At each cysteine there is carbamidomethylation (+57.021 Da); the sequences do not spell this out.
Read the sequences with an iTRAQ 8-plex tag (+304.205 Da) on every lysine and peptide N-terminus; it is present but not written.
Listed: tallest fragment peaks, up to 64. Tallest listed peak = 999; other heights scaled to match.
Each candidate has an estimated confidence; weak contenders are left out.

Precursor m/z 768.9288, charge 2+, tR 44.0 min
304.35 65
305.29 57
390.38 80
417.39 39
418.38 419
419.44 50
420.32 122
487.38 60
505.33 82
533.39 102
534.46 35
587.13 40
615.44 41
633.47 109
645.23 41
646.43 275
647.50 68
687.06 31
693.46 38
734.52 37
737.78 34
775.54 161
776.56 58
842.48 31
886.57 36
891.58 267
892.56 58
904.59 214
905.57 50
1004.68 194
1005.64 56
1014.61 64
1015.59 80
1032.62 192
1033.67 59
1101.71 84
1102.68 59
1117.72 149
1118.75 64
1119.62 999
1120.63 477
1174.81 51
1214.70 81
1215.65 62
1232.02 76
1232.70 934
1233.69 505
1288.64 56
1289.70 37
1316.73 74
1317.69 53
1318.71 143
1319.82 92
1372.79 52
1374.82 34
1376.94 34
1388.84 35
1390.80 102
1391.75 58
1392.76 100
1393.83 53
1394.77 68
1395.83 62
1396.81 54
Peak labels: 420.32 = y4, 533.39 = y5 +L, 646.43 = y6 +I, 775.54 = y7 +E, 904.59 = y8 +E, 1032.62 = y9 +Q, 1119.62 = y10 +S, 418.38 = b1 +L, 505.33 = b2 +S, 633.47 = b3 +Q, 891.58 = b5 +EE, 1004.68 = b6 +I, 1117.72 = b7 +L, 1174.81 = b8 +G, 886.57 = y8-H2O, 1014.61 = y9-H2O, 1015.59 = y9-NH3, 1101.71 = y10-H2O, 487.38 = b2-H2O, 615.44 = b3-H2O, 390.38 = a1, 734.52 = a4, 419.44 = b1 iso1, 534.46 = y5 iso1, 647.50 = y6 iso1, 776.56 = y7 iso1, 892.56 = b5 iso1, 905.57 = y8 iso1, 1005.64 = b6 iso1, 1033.67 = y9 iso1, 1118.75 = b7 iso1, 1120.63 = y10 iso1
Candidate peptides: {"LSQEEILGSTR": 0.99}
Elemental formula: C58[13C]7H113N18[15N]O23
Calculated mass: 1535.8462 Da
Mass error: -2.0 ppm
Share of listed intensity explained: 60%
Backbone bonds with an ion: 8 of 10
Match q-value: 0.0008
Source protein: Kinesin light chain 4 (Klc4, Q5PQM2)
Residues: 17-27
Residues the ladder does not order: S9-R11

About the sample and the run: The sample was prepared from Rattus rattus. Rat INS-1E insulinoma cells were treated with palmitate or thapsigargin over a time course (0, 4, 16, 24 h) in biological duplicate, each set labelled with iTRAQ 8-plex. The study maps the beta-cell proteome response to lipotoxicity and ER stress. The sample: material: INS-1E insulinoma cells; strain: INS-1E. Peptides were produced with trypsin as the protease. MS/MS on LTQ Orbitrap Velos, fragmentation by CID. MS2 resolution: low (0.5 m/z tolerance).